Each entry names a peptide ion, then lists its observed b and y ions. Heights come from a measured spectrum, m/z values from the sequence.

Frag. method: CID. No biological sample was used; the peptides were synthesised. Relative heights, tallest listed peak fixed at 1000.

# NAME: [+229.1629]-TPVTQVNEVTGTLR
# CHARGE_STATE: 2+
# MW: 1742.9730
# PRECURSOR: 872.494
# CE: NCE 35
288.203 [10] y2+
331.218 [220] b1+
446.272 [20] y4+
527.339 [70] b3+
547.320 [50] y5+
628.387 [50] b4+
646.388 [130] y6+
707.388 [70] y13++
756.445 [90] b5+
775.431 [50] y7+
855.514 [110] b6+
889.474 [130] y8+
969.557 [40] b7+
988.542 [130] y9+
1098.599 [130] b8+
1116.601 [100] y10+
1197.668 [70] b9+
1217.648 [210] y11+
1298.715 [30] b10+
1316.717 [30] y12+
1413.770 [1000] y13+
1456.785 [20] b12+
1569.869 [30] b13+

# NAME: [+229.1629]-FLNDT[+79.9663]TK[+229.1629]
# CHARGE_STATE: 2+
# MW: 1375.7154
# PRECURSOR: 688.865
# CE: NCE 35
376.276 [110] y1+
377.239 [50] b1+
477.323 [220] y2+
490.323 [30] b2+
500.749 [40] y6++
604.366 [50] b3+
658.337 [1000] y3+
719.393 [120] b4+
773.364 [20] y4+
887.407 [20] y5+
900.407 [20] b5+
1000.491 [20] y6+
1001.454 [20] b6+

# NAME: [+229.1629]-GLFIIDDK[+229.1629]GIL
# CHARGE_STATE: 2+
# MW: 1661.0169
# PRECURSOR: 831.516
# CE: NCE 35
287.192 [80] b1+
400.276 [180] b2+
501.805 [40] y7++
547.344 [360] b3+
659.465 [890] y4+
660.428 [1000] b4+
680.916 [110] b8++
688.424 [60] y10++
709.426 [590] b9++
773.512 [190] b5+
774.492 [720] y5+
888.539 [420] b6+
889.519 [790] y6+
1002.603 [170] y7+
1003.566 [790] b7+
1115.687 [80] y8+
1262.756 [70] y9+
1360.824 [10] b8+
1375.840 [40] y10+

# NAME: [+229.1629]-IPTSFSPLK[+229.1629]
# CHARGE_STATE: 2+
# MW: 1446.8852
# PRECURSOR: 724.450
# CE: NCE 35
343.254 [400] b1+
376.276 [140] y1+
440.307 [10] b2+
489.360 [20] y2+
541.355 [30] b3+
553.326 [70] y8++
586.413 [270] y3+
628.387 [60] b4+
673.445 [150] y4+
775.455 [70] b5+
820.513 [70] y5+
862.487 [110] b6+
907.545 [70] y6+
959.540 [10] b7+
1008.593 [40] y7+
1072.624 [70] b8+
1105.646 [1000] y8+

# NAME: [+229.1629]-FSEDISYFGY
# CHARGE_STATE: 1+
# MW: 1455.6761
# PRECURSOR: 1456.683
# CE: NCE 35
464.271 [30] b2+
593.313 [100] b3+
636.266 [30] y5+
708.340 [1000] b4+
821.424 [400] b5+
864.377 [10] y7+
908.456 [440] b6+
1071.520 [530] b7+
1218.588 [860] b8+
1275.609 [400] b9+

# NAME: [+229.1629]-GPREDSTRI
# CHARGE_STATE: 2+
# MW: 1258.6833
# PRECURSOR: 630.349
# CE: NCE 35
392.711 [45] b5++
476.283 [818] y4+
540.346 [45] b3+
564.802 [909] b8++
591.310 [182] y5+
669.388 [136] b4+
784.415 [1000] b5+

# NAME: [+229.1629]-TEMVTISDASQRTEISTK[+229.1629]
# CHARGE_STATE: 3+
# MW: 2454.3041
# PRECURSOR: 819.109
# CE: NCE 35
331.218 [20] b1+
376.276 [70] y1+
460.260 [80] b2+
477.323 [30] y2+
532.319 [20] y7++
564.355 [110] y3+
591.301 [90] b3+
596.348 [20] y8++
639.864 [30] y9++
675.383 [1000] y10++
677.440 [140] y4+
690.369 [110] b4+
732.896 [30] y11++
774.898 [70] b12++
776.412 [110] y12++
791.417 [140] b5+
806.482 [50] y5+
832.954 [10] y13++
883.478 [120] y14++
889.943 [150] b14++
904.501 [70] b6+
907.530 [90] y6+
933.013 [70] y15++
946.485 [40] b15++
990.001 [30] b16++
991.533 [30] b7+
998.533 [150] y16++
1040.525 [30] b17++
1063.054 [70] y17++
1063.631 [70] y7+
1106.560 [320] b8+
1177.597 [30] b9+
1191.689 [10] y8+
1264.629 [10] b10+
1349.759 [20] y10+
1464.786 [10] y11+

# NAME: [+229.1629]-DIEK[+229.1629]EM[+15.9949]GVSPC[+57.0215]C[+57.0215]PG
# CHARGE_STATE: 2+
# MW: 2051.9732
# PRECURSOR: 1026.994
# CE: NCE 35
333.123 [71] y3+
345.197 [71] b1+
587.324 [107] b3+
590.206 [322] y5+
677.238 [250] y6+
688.878 [107] b8++
732.394 [143] b9++
833.328 [36] y8+
854.899 [36] y13++
860.936 [214] b11++
940.951 [1000] b12++
944.582 [107] b4+
980.363 [71] y9+
1073.624 [143] b5+
1220.660 [71] b6+
1277.681 [36] b7+
1376.750 [393] b8+
1463.782 [357] b9+
1466.664 [71] y11+

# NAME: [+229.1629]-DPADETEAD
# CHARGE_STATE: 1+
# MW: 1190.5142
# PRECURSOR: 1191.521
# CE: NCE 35
345.197 [100] b1+
442.250 [20] b2+
513.287 [50] b3+
628.314 [1000] b4+
757.357 [300] b5+
847.332 [310] y8+
858.404 [220] b6+
987.447 [880] b7+
1058.484 [740] b8+

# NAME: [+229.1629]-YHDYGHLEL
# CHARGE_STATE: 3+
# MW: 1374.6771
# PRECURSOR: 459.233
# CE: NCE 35
261.145 [34] y2+
265.650 [414] b2++
323.163 [414] b3++
374.229 [69] y3+
393.234 [483] b1+
404.695 [103] b4++
423.703 [172] y7++
501.735 [1000] b6++
530.292 [103] b2+
558.277 [724] b7++
568.309 [103] y5+
622.799 [1000] b8++
645.319 [103] b3+
731.372 [103] y6+
846.399 [103] y7+
865.404 [34] b5+

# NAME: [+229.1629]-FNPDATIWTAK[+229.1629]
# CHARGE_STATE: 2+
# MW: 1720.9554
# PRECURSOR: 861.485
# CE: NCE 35
376.276 [230] y1+
377.239 [250] b1+
447.313 [210] y2+
491.282 [540] b2+
548.361 [250] y3+
588.334 [100] b3+
616.348 [30] y9++
673.369 [30] y10++
703.361 [1000] b4+
734.440 [610] y4+
774.398 [200] b5+
875.446 [170] b6+
948.572 [230] y6+
988.530 [270] b7+
1019.609 [840] y7+
1134.636 [50] y8+
1174.609 [120] b8+
1231.688 [660] y9+
1275.657 [70] b9+
1345.731 [230] y10+
1346.694 [170] b10+

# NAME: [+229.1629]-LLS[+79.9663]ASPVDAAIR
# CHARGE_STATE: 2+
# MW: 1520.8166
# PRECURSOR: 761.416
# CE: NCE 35
288.203 [20] y2+
343.254 [210] b1+
359.240 [40] y3+
430.277 [1000] y4+
456.338 [280] b2+
533.750 [50] y10++
545.304 [50] y5+
590.292 [10] y11++
623.337 [30] b3+
644.373 [40] y6+
694.374 [90] b4+
741.425 [430] y7+
781.406 [90] b5+
828.457 [310] y8+
899.495 [660] y9+
977.527 [60] b7+
1066.493 [110] y10+
1092.554 [510] b8+
1163.591 [30] b9+
1179.577 [60] y11+
1234.628 [40] b10+
1347.712 [80] b11+

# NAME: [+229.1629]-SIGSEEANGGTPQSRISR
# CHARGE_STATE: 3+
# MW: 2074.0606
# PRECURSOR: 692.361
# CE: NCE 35
262.151 [28] y2+
266.172 [14] y4++
309.688 [14] y5++
317.202 [125] b1+
373.717 [14] y6++
375.235 [42] y3+
422.243 [97] y7++
430.286 [111] b2+
472.767 [69] y8++
487.308 [153] b3+
501.278 [56] y9++
529.789 [361] y10++
574.340 [167] b4+
586.810 [97] y11++
618.368 [153] y5+
622.329 [1000] y12++
703.382 [292] b5+
746.427 [28] y6+
751.371 [56] y14++
794.887 [83] y15++
823.398 [361] y16++
832.425 [556] b6+
843.480 [111] y7+
850.924 [153] b15++
879.940 [389] y17++
903.462 [194] b7+
907.466 [83] b16++
944.527 [42] y8+
950.982 [431] b17++
1001.549 [28] y9+
1017.505 [125] b8+
1058.570 [69] y10+
1074.526 [28] b9+
1131.548 [83] b10+
1172.613 [14] y11+
1232.596 [97] b11+